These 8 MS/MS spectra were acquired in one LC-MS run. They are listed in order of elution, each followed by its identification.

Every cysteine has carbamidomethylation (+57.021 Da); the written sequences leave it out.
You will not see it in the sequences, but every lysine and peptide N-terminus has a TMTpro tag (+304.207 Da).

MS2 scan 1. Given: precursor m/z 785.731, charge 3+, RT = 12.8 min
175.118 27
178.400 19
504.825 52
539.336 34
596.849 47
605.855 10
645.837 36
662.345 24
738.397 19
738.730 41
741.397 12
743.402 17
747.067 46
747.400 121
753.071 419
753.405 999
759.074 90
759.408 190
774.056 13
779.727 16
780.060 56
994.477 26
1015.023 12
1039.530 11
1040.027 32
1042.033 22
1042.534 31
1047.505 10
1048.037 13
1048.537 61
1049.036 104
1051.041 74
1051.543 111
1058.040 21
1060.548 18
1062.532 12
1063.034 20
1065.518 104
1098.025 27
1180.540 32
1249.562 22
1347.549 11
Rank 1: KRDS(ph)DAGSSTPTTSTR, probability 90%
Modifications: phosphorylation on S4 | Elemental formula: C80[13C]14H162N25[15N]4O38P | Theoretical neutral mass: 2354.1724 Da | Bonds covered: 6 of 15 | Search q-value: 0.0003 | Organism: Homo sapiens | Observed mass: 2354.171 Da
Ions assigned:
| m/z | ion |
|---|---|
| 175.118 | y1 |
| 504.825 | b3(2+) |
| 539.336 | b4-98(2+) |
| 596.849 | b5-98(2+) |
| 645.837 | b5(2+) |
| 662.345 | y6 |
| 753.071 | parent-98(3+) |
| 753.405 | parent-98(3+) isotope |
| 779.727 | parent-18(3+) |
| 780.060 | parent-17(3+) |
| 994.477 | y10 |
| 1047.505 | y11-18 |
| 1065.518 | y11 |
| 1180.540 | y12 |
| 1249.562 | y13-98 |
| 1347.549 | y13 |

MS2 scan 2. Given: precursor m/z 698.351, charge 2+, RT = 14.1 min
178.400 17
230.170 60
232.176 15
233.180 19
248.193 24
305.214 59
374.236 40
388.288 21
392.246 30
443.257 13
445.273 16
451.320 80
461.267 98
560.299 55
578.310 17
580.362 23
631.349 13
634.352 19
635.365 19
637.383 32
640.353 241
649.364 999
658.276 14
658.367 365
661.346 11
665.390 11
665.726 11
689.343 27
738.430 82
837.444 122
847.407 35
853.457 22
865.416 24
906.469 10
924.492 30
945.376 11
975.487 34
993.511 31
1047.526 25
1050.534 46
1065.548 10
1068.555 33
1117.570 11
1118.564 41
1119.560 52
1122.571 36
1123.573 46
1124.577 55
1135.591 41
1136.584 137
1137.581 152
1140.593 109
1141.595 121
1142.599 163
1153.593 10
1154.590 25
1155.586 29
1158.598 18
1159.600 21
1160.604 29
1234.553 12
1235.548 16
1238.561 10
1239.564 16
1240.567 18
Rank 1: S(ph)ADTGEK, probability 90%
Modifications: phosphorylation on S1 | Elemental formula: C43[13C]14H97N10[15N]4O23P | Theoretical neutral mass: 1394.6940 Da | Bonds covered: 6 of 6 | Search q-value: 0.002 | Organism: Homo sapiens | Observed mass: 1394.687 Da
Ions assigned:
| m/z | ion |
|---|---|
| 305.214 | tag ion |
| 445.273 | b2-98 |
| 451.320 | y1 |
| 560.299 | b3-98 |
| 580.362 | y2 |
| 637.383 | y3 |
| 649.364 | parent-98(2+) |
| 658.276 | b3 |
| 661.346 | b4-98 |
| 689.343 | parent-18(2+) |
| 738.430 | y4 |
| 847.407 | b6-98 |
| 853.457 | y5 |
| 924.492 | y6 |

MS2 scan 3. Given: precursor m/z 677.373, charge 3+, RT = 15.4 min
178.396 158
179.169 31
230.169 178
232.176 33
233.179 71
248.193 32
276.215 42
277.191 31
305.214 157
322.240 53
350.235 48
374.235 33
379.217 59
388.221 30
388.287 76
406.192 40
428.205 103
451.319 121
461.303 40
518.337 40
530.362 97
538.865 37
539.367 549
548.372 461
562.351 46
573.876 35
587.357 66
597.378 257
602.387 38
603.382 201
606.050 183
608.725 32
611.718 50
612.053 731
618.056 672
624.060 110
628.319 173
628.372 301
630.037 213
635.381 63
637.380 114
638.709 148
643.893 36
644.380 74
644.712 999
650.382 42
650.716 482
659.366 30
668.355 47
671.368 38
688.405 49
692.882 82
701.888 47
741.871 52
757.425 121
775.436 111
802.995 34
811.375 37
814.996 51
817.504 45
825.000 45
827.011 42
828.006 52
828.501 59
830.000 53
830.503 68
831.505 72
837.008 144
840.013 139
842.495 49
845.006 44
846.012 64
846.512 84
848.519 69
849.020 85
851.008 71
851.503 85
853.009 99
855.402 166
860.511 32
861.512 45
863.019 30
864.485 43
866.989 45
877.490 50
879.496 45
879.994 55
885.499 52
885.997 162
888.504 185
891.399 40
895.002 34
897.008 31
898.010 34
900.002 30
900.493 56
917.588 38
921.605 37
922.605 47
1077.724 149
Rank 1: GRS(ph)TS(ph)PKPK, probability 90%; alternatively GRST(ph)S(ph)PKPK, probability 5%
The doubt is over which residue is modified.
Modifications: phosphorylation on S3 and phosphorylation on S5 | Elemental formula: C64[13C]21H149N17[15N]6O28P2 | Theoretical neutral mass: 2029.0944 Da | Bonds covered: 4 of 8 | Organism: Homo sapiens | Observed mass: 2029.097 Da
Ions assigned under the best match:
| m/z | ion |
|---|---|
| 305.214 | tag ion |
| 428.205 | b5-98(2+) |
| 451.319 | y1 |
| 518.337 | b2 |
| 530.362 | y2-18 |
| 539.367 | y4(2+) |
| 548.372 | y2 |
| 573.876 | y5-98(2+) |
| 587.357 | b3-98 |
| 644.712 | parent-98(3+) |
| 671.368 | parent-18(3+) |
| 688.405 | b4-98 |
| 692.882 | b7-98(2+) |
| 741.871 | b7(2+) |
| 855.402 | b5-98 |
| 1077.724 | y4 |

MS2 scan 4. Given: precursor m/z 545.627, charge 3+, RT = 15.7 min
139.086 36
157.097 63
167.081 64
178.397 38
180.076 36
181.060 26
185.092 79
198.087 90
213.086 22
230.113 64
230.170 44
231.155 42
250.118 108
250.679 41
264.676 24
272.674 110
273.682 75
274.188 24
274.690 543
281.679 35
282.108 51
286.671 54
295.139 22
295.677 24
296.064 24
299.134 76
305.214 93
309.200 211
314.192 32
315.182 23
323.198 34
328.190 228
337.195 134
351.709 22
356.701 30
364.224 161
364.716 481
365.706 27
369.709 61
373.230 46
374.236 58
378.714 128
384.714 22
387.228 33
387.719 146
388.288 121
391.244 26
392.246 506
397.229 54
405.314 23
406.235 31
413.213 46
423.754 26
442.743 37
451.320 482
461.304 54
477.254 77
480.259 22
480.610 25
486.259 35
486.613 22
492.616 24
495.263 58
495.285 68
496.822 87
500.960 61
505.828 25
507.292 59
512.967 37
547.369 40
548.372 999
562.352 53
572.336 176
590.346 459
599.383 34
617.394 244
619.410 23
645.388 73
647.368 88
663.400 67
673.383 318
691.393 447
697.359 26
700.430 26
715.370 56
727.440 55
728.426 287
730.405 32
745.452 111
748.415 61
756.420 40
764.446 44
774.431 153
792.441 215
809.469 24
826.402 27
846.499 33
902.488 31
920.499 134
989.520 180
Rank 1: SPTTTQS(ph)PK, probability 99%
Modifications: phosphorylation on S7 | Elemental formula: C55[13C]14H118N13[15N]4O25P | Theoretical neutral mass: 1633.8573 Da | Bonds covered: 7 of 8 | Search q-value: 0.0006 | Organism: Homo sapiens | Observed mass: 1633.859 Da
Ions assigned:
| m/z | ion |
|---|---|
| 230.113 | internal TQ |
| 274.690 | y2(2+) |
| 296.064 | internal QS(ph) |
| 305.214 | tag ion |
| 309.200 | y3-98(2+) |
| 373.230 | y4-98(2+) |
| 392.246 | b1 |
| 413.213 | y4-18(2+) |
| 423.754 | y5-98(2+) |
| 451.320 | y1 |
| 461.304 | a2 |
| 512.967 | parent-98(3+) |
| 548.372 | y2 |
| 562.352 | a3 |
| 572.336 | b3-18 |
| 590.346 | b3 |
| 617.394 | y3-98 |
| 663.400 | a4 |
| 673.383 | b4-18 |
| 691.393 | b4 |
| 697.359 | y3-18 |
| 715.370 | y3 |
| 745.452 | y4-98 |
| 764.446 | a5 |
| 774.431 | b5-18 |
| 792.441 | b5 |
| 826.402 | y4-17 |
| 846.499 | y5-98 |
| 902.488 | b6-18 |
| 920.499 | b6 |
| 989.520 | b7-98 |

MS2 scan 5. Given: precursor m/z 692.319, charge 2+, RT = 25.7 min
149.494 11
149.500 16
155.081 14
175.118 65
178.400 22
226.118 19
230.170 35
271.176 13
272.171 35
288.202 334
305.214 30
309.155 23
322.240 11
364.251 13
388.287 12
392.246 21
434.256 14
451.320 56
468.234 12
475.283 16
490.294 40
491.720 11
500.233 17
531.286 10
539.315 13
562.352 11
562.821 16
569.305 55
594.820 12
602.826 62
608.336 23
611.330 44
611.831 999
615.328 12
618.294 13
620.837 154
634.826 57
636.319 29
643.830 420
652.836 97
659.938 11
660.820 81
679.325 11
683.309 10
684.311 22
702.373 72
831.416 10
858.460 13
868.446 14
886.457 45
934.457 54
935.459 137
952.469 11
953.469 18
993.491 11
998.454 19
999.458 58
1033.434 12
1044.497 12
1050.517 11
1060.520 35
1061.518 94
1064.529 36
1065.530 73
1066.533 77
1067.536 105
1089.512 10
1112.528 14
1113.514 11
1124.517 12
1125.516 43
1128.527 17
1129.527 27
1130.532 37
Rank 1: SFS(ph)M(ox)QDLR, probability 90%
Modifications: phosphorylation on S3 and oxidation on M4 | Elemental formula: C49[13C]7H92N13[15N]2O21PS | Theoretical neutral mass: 1382.6226 Da | Bonds covered: 5 of 7 | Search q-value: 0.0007 | Organism: Homo sapiens | Observed mass: 1382.623 Da
Ions assigned:
| m/z | ion |
|---|---|
| 175.118 | y1 |
| 271.176 | y2-17 |
| 288.202 | y2 |
| 305.214 | tag ion |
| 364.251 | a1 |
| 392.246 | b1 |
| 531.286 | y4 |
| 539.315 | b2 |
| 608.336 | b3-98 |
| 683.309 | parent-18(2+) |
| 998.454 | b6-98 |

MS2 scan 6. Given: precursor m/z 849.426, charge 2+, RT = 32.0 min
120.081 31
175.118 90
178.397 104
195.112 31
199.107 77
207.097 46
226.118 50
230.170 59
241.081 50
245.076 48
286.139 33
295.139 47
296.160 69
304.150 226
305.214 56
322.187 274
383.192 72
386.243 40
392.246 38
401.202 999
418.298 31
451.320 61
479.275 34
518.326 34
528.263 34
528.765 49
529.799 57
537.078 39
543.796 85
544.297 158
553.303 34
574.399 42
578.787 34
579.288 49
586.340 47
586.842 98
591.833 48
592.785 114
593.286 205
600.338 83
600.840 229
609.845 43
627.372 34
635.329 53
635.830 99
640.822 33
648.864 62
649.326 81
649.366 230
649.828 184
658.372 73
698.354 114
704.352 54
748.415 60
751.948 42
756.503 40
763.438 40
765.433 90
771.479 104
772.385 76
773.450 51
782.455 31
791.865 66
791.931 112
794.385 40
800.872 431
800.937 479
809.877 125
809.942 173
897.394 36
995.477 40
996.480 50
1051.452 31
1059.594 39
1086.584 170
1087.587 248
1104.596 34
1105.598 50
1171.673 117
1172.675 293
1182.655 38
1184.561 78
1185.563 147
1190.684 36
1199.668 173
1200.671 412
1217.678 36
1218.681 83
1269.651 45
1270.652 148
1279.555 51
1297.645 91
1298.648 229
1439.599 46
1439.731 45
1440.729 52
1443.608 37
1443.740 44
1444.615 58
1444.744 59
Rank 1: LRQS(ph)GEELPPTS, probability 99%
Modifications: phosphorylation on S4 | Elemental formula: C63[13C]7H118N17[15N]2O27P | Theoretical neutral mass: 1696.8358 Da | Bonds covered: 7 of 11 | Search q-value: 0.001 | Organism: Homo sapiens | Observed mass: 1696.837 Da
Ions assigned:
| m/z | ion |
|---|---|
| 207.097 | y2 |
| 286.139 | y3-18 |
| 296.160 | internal PPT |
| 304.150 | y3 |
| 305.214 | tag ion |
| 383.192 | y4-18 |
| 401.202 | y4 |
| 418.298 | b1 |
| 479.275 | b6-98(2+) |
| 528.263 | b6(2+) |
| 543.796 | b7-98(2+) |
| 574.399 | b2 |
| 592.785 | b7(2+) |
| 600.338 | b8-98(2+) |
| 648.864 | b9-98(2+) |
| 649.326 | b8(2+) |
| 771.479 | b4-98 |
| 1086.584 | b7-98 |
| 1184.561 | b7 |
| 1199.668 | b8-98 |
| 1269.651 | a8 |
| 1297.645 | b8 |

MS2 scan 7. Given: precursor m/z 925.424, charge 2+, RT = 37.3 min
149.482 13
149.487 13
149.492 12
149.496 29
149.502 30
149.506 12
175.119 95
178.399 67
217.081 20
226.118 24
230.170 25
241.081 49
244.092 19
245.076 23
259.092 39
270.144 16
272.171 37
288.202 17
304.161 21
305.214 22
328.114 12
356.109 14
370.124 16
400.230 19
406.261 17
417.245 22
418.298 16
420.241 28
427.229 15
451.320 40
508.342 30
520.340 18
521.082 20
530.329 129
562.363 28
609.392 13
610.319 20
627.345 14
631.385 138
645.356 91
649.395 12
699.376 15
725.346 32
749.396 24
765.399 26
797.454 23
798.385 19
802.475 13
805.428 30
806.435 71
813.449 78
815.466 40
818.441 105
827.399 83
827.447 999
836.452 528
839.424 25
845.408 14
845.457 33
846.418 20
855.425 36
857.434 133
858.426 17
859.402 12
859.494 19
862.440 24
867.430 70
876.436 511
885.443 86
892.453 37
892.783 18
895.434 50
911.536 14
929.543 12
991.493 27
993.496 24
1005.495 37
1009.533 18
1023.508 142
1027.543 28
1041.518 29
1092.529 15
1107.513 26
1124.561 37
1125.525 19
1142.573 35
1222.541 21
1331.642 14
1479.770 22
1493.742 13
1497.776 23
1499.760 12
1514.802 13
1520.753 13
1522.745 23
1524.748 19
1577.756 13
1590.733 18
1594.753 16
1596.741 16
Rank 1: TRS(ph)PS(ph)PDDILER, probability 99%
Modifications: phosphorylation on S3 and phosphorylation on S5 | Elemental formula: C65[13C]7H123N19[15N]2O31P2 | Theoretical neutral mass: 1848.8345 Da | Bonds covered: 8 of 11 | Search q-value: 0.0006 | Organism: Homo sapiens | Observed mass: 1848.833 Da
Ions assigned:
| m/z | ion |
|---|---|
| 175.119 | y1 |
| 304.161 | y2 |
| 305.214 | tag ion |
| 328.114 | internal PDD |
| 406.261 | b1 |
| 417.245 | y3 |
| 530.329 | y4 |
| 562.363 | b2 |
| 627.345 | y5-18 |
| 631.385 | b3-98 |
| 645.356 | y5 |
| 839.424 | y7-18 |
| 857.434 | y7 |
| 876.436 | parent-98(2+) |
| 895.434 | b5-98 |
| 1023.508 | y9-98 |
| 1107.513 | b7-98 |
| 1222.541 | b8-98 |
| 1577.756 | b11-98 |

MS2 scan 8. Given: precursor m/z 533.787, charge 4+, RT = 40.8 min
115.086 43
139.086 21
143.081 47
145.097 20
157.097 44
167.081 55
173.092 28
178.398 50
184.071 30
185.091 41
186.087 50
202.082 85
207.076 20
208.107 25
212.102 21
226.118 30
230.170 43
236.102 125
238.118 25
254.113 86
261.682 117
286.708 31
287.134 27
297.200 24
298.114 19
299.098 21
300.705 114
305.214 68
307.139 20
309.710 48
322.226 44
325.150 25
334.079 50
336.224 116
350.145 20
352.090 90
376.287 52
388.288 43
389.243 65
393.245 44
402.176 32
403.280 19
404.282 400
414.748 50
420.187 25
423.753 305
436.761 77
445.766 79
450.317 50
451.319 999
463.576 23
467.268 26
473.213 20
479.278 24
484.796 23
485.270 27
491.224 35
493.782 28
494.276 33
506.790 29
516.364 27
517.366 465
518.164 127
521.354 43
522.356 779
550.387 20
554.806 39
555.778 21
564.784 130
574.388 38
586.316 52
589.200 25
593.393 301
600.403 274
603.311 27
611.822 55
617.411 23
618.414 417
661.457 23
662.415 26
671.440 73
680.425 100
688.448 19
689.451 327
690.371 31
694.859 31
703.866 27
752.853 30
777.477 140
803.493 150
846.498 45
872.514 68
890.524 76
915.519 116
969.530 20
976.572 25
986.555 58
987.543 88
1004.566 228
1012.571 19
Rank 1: VLTANSNPSS(ph)PSAAK, probability 98%
Modifications: phosphorylation on S10 | Elemental formula: C76[13C]14H153N20[15N]4O32P | Theoretical neutral mass: 2131.1171 Da | Bonds covered: 12 of 14 | Organism: Homo sapiens | Observed mass: 2131.119 Da
Ions assigned:
| m/z | ion |
|---|---|
| 115.086 | internal AA-28 |
| 143.081 | internal AA |
| 145.097 | internal TA-28 |
| 157.097 | internal PS-28 |
| 167.081 | internal PS-18 |
| 173.092 | internal TA |
| 184.071 | internal NS-18 |
| 185.091 | internal PS |
| 186.087 | internal AN |
| 202.082 | internal NS |
| 212.102 | internal NP |
| 261.682 | y2(2+) |
| 287.134 | internal TAN |
| 297.200 | y3(2+) |
| 305.214 | tag ion |
| 334.079 | internal PSS(ph)-18 |
| 352.090 | internal PSS(ph) |
| 376.287 | a1 |
| 389.243 | y5(2+) |
| 404.282 | b1 |
| 423.753 | y6-98(2+) |
| 451.319 | y1 |
| 467.268 | y7-98(2+) |
| 517.366 | b2 |
| 522.356 | y2 |
| 555.778 | y8-18(2+) |
| 564.784 | y8(2+) |
| 593.393 | y3 |
| 600.403 | b3-18 |
| 618.414 | b3 |
| 661.457 | a4 |
| 662.415 | y4-18 |
| 671.440 | b4-18 |
| 680.425 | y4 |
| 689.451 | b4 |
| 777.477 | y5 |
| 803.493 | b5 |
| 846.498 | y6-98 |
| 872.514 | b6-18 |
| 890.524 | b6 |
| 976.572 | a7 |
| 986.555 | b7-18 |
| 987.543 | b7-17 |
| 1004.566 | b7 |

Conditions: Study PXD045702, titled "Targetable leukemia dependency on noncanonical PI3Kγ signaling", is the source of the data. The sample was obtained from Homo sapiens. Sample conditions: extract: phosphopeptide enrichment (Fe-NTA). Protein digestion was performed with trypsin. Instrument used: Orbitrap Fusion Lumos. Fragmentation used: HCD.